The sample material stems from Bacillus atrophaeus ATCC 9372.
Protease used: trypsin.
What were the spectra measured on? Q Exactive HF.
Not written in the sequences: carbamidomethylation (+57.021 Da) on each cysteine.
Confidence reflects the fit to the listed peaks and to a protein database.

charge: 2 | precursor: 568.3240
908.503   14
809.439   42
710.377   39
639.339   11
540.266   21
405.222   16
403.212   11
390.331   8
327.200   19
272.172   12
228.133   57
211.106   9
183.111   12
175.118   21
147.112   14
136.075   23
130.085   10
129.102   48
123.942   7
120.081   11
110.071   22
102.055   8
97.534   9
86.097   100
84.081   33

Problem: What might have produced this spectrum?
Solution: {"LNVVAVHMPR": 0.99}

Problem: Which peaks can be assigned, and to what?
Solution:
86.097  imm(L/I)
110.071  imm(H)
175.118  y1
211.106  b2-17
228.133  b2
272.172  y2
327.200  b3
403.212  y3
405.222  y7^2
540.266  y4
639.339  y5
710.377  y6
809.439  y7
908.503  y8

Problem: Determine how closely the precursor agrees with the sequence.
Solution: Taking 568.3239 as the calculated m/z, the error equals +0.2 ppm.

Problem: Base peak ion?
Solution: m/z 86.097 is imm(L/I): the immonium ion of leucine or isoleucine.

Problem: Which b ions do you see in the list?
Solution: b2 and b3.